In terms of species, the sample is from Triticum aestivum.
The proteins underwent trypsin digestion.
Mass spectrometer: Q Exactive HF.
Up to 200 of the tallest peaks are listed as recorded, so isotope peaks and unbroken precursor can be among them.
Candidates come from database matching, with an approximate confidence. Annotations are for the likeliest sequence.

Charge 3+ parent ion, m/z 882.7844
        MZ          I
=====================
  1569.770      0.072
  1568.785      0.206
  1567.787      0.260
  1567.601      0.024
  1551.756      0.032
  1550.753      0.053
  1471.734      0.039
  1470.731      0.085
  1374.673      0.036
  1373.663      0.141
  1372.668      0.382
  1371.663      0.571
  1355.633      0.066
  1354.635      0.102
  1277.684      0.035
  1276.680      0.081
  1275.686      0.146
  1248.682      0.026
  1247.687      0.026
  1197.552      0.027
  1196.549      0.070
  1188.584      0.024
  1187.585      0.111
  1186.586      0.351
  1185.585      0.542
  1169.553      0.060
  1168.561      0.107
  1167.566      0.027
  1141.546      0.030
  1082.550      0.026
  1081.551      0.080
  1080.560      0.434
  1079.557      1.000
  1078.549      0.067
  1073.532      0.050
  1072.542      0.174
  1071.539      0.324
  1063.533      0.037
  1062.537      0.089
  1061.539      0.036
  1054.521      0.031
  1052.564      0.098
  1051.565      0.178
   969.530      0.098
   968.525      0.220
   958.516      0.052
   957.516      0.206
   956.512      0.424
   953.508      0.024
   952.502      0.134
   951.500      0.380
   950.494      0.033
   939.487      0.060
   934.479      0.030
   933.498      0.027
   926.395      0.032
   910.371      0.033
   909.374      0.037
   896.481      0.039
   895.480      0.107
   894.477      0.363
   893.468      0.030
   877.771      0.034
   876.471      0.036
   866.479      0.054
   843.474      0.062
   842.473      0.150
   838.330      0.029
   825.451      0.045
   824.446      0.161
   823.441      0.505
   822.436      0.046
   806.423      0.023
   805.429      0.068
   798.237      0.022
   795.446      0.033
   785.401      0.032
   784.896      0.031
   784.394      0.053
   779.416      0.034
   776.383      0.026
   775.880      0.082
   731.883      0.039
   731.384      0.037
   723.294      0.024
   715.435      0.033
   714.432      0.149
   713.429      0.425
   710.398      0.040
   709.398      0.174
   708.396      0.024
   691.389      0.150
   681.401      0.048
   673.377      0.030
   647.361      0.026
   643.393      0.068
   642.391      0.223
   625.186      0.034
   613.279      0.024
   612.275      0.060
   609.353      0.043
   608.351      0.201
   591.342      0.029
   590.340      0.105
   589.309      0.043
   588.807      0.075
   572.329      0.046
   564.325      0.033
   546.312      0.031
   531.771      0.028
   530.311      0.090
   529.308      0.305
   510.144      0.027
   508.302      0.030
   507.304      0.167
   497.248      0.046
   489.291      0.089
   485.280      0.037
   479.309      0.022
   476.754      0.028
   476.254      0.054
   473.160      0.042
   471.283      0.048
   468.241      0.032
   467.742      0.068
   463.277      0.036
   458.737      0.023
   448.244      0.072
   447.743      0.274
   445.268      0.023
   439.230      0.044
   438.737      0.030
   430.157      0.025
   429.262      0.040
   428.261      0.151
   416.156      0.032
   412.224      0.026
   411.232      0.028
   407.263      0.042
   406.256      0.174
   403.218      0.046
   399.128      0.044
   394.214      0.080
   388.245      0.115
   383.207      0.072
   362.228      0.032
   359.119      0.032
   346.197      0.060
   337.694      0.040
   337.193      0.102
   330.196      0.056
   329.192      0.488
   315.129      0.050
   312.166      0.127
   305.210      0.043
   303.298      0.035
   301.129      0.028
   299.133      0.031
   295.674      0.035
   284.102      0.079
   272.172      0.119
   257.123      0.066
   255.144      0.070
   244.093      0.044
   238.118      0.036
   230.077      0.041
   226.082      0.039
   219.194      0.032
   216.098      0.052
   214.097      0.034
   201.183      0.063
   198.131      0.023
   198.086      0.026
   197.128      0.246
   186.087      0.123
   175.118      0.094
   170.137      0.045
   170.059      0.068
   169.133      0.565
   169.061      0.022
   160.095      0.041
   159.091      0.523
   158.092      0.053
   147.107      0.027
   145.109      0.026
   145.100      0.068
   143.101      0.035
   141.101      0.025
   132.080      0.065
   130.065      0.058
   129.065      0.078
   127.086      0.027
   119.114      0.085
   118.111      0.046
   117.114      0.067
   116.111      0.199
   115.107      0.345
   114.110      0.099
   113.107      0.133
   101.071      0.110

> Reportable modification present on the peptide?
Yes. To be listed: an iTRAQ 8-plex tag on the N-terminus.

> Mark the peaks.
m/z 175.118: y1+ +R
m/z 272.172: y2+ +P
m/z 329.192: y3+ +G
m/z 428.261: y4+ +V
m/z 529.308: y5+ +T
m/z 642.391: y6+ +L
m/z 713.429: y7+ +A
m/z 842.473: y8+ +E
m/z 956.512: y9+ +N
m/z 1071.539: y10+ +D
m/z 1185.585: y11+ +N
m/z 1371.663: y12+ +W
m/z 1470.731: y13+ +V
m/z 1567.787: y14+ +P
m/z 784.394: y14++
m/z 406.256: b1+ +[iTRAQ8plex]-T
m/z 507.304: b2+ +T
m/z 608.351: b3+ +T
m/z 709.398: b4+ +T
m/z 823.441: b5+ +N
m/z 894.477: b6+ +A
m/z 951.500: b7+ +G
m/z 1079.557: b8+ +Q
m/z 1275.686: b10+ +PV
m/z 158.092: y1-NH3+
m/z 255.144: y2-NH3+
m/z 312.166: y3-NH3+
m/z 411.232: y4-NH3+
m/z 939.487: y9-NH3+
m/z 1054.521: y10-NH3+
m/z 1167.566: y11-H2O+
m/z 1168.561: y11-NH3+
m/z 1354.635: y12-NH3+
m/z 1550.753: y14-NH3+
m/z 775.880: y14-NH3++
m/z 489.291: b2-H2O+
m/z 590.340: b3-H2O+
m/z 691.389: b4-H2O+
m/z 805.429: b5-H2O+
m/z 876.471: b6-H2O+
m/z 933.498: b7-H2O+
m/z 934.479: b7-NH3+
m/z 1061.539: b8-H2O+
m/z 1062.537: b8-NH3+
m/z 479.309: a2+
m/z 681.401: a4+
m/z 795.446: a5+
m/z 1051.565: a8+
m/z 1247.687: a10+
m/z 129.065: internal AG
m/z 169.133: internal PV-CO
m/z 186.087: internal NA
m/z 197.128: internal PV
m/z 198.086: internal TN-H2O
m/z 216.098: internal TN
m/z 226.082: internal NE-H2O
m/z 230.077: internal ND
m/z 244.093: internal NE
m/z 257.123: internal AGQ
m/z 301.129: internal WN
m/z 315.129: internal NEA
m/z 359.119: internal DNE
m/z 383.207: internal PVW
m/z 416.156: internal WND
m/z 430.157: internal DNEA
m/z 473.160: internal NDNE
m/z 497.248: internal PVWN
m/z 612.275: internal PVWND
m/z 101.071: imm. Q
m/z 159.091: imm. W
m/z 305.210: whole tag
m/z 113.107: reporter
m/z 114.110: reporter
m/z 115.107: reporter
m/z 116.111: reporter
m/z 117.114: reporter
m/z 118.111: reporter
m/z 119.114: reporter
m/z 160.095: imm. W isotope
m/z 170.137: internal PV-CO isotope
m/z 198.131: internal PV isotope
m/z 330.196: y3+ isotope
m/z 407.263: b1+ isotope
m/z 429.262: y4+ isotope
m/z 530.311: y5+ isotope
m/z 591.342: b3-H2O+ isotope
m/z 609.353: b3+ isotope
m/z 613.279: internal PVWND isotope
m/z 643.393: y6+ isotope
m/z 710.398: b4+ isotope
m/z 714.432: y7+ isotope
m/z 715.435: y7+ 2nd isotope
m/z 776.383: y14-NH3++ isotope
m/z 784.896: y14++ isotope
m/z 785.401: y14++ 2nd isotope
m/z 824.446: b5+ isotope
m/z 825.451: b5+ 2nd isotope
m/z 843.474: y8+ isotope
m/z 895.480: b6+ isotope
m/z 896.481: b6+ 2nd isotope
m/z 952.502: b7+ isotope
m/z 953.508: b7+ 2nd isotope
m/z 957.516: y9+ isotope
m/z 958.516: y9+ 2nd isotope
m/z 1052.564: a8+ isotope
m/z 1063.533: b8-NH3+ isotope
m/z 1072.542: y10+ isotope
m/z 1080.560: b8+ isotope
m/z 1186.586: y11+ isotope
m/z 1187.585: y11+ 2nd isotope
m/z 1188.584: y11+ 3rd isotope
m/z 1248.682: a10+ isotope
m/z 1276.680: b10+ isotope
m/z 1277.684: b10+ 2nd isotope
m/z 1355.633: y12-NH3+ isotope
m/z 1372.668: y12+ isotope
m/z 1373.663: y12+ 2nd isotope
m/z 1374.673: y12+ 3rd isotope
m/z 1471.734: y13+ isotope
m/z 1551.756: y14-NH3+ isotope
m/z 1568.785: y14+ isotope

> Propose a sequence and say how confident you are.
[iTRAQ8plex]-TTTTNAGQPVWNDNEALTVGPR
Chance of being right: 99%

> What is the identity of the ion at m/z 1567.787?
That's y14+ at m/z 1567.787, in other words the last 14 residues (PVWNDNEALTVGPR), charge 1+.

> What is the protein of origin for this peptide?
Catalase (CAT3, A0A3B6QCE4), residues 16 to 37; it is shared, with other genes numbering 3.